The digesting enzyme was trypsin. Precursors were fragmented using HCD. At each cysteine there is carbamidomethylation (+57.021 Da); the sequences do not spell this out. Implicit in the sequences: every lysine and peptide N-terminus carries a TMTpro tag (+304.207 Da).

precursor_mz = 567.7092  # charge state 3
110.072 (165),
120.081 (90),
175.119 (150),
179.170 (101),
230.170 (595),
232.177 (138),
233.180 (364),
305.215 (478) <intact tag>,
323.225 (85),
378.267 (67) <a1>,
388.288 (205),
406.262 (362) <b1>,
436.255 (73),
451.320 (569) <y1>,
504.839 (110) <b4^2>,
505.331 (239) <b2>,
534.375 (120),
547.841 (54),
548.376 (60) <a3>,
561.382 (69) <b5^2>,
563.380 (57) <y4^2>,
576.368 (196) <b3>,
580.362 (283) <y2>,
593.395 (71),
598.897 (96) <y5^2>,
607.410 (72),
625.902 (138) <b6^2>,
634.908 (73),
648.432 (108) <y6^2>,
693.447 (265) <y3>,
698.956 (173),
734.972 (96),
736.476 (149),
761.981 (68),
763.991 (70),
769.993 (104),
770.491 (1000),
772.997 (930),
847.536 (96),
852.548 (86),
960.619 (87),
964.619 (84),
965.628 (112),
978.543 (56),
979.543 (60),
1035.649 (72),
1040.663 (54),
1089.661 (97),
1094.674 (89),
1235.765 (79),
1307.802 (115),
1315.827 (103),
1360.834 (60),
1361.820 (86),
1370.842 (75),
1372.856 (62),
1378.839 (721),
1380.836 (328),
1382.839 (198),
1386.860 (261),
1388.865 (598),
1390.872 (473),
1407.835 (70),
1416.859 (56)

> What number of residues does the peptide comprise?
Its length is 7 residues.

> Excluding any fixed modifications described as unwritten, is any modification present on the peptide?
No, nothing to report.

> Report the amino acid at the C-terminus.
The residue is lysine (K).

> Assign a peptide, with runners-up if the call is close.
* TVAKLEK, 99%

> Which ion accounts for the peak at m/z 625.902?
The signal at m/z 625.902 corresponds to b6^2, namely the first 6 residues (TVAKLE), charge 2+.

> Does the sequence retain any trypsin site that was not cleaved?
missed=1; after K4.